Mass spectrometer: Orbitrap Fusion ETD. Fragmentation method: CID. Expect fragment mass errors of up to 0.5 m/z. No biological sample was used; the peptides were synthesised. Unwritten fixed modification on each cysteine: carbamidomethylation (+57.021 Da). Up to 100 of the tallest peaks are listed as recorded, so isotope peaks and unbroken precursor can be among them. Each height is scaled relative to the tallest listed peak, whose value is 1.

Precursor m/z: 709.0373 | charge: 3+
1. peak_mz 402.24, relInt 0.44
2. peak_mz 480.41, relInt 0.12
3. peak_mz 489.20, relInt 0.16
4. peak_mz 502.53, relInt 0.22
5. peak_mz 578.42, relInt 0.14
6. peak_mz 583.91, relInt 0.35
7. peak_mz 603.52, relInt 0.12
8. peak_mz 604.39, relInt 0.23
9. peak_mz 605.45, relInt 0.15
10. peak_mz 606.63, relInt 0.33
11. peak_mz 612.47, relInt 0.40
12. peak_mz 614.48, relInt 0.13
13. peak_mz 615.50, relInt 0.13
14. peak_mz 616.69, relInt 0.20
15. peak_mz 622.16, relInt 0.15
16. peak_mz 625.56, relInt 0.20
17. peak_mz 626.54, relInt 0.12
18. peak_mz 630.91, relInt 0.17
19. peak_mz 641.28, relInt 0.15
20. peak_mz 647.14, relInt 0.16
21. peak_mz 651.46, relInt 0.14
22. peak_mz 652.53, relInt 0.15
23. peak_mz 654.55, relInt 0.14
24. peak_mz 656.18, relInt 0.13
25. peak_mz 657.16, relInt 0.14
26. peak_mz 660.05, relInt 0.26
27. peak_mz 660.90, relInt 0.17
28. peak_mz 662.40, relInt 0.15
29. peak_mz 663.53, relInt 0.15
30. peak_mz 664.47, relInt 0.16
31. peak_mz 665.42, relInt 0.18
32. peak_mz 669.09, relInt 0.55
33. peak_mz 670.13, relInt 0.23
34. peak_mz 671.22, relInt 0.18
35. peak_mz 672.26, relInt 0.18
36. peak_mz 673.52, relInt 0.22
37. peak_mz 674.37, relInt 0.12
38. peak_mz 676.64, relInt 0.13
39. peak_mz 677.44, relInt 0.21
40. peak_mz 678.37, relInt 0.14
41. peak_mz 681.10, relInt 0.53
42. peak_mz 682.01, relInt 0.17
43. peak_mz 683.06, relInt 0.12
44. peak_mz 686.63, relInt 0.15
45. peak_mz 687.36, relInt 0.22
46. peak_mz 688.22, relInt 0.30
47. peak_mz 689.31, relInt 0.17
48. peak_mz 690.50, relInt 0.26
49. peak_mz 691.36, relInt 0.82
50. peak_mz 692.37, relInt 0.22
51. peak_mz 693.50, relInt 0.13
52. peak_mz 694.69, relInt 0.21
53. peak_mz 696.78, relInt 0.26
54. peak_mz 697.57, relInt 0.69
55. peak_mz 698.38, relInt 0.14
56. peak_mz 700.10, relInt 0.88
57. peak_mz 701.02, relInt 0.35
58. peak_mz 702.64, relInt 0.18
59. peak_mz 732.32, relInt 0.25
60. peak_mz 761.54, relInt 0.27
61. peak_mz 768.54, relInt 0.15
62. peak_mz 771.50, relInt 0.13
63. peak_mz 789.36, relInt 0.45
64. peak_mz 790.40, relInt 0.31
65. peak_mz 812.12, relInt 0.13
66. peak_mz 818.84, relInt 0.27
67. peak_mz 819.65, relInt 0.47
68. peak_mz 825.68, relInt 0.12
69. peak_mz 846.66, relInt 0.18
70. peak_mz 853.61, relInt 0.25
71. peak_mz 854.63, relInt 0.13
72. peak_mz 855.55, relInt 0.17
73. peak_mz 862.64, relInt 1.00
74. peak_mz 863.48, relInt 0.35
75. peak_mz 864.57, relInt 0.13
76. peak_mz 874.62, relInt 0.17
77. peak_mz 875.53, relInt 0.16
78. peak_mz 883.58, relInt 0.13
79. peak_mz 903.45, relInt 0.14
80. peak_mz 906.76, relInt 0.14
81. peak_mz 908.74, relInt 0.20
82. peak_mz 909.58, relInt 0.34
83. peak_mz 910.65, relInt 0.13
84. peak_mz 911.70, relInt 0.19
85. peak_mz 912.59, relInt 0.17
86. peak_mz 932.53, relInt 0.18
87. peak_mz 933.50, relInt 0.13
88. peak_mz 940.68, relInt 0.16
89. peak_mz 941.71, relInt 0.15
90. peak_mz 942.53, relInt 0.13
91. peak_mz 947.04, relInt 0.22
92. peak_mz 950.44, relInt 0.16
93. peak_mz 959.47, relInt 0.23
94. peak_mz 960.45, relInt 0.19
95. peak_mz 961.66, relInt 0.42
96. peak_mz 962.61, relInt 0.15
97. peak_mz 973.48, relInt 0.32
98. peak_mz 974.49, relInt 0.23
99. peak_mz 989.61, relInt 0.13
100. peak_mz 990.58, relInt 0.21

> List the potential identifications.
IHEPSAALLAYGIGQDSPTGK (0.99)

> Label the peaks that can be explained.
y4 402.24; y10++ 480.41; y5 489.20; b10++ 502.53; b11++ 583.91; y6 604.39; b12++ 612.47; b13++ 669.09; b14++ 697.57; y7 732.32; b15++ 761.54; y8 789.36; b17++ 862.64; b9 932.53; b9 isotope 933.50; y10 959.47; b19++ 961.66

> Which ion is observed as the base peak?
The peak at m/z 862.64 is b17++: the first 17 residues (IHEPSAALLAYGIGQDS), charge 2+.

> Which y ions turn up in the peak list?
y4, y5, y6, y7, y8 and y10.

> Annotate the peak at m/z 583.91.
The signal at m/z 583.91 corresponds to b11++, namely the first 11 residues (IHEPSAALLAY), charge 2+.

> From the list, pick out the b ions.
b9, b10, b11, b12, b13, b14, b15, b17 and b19.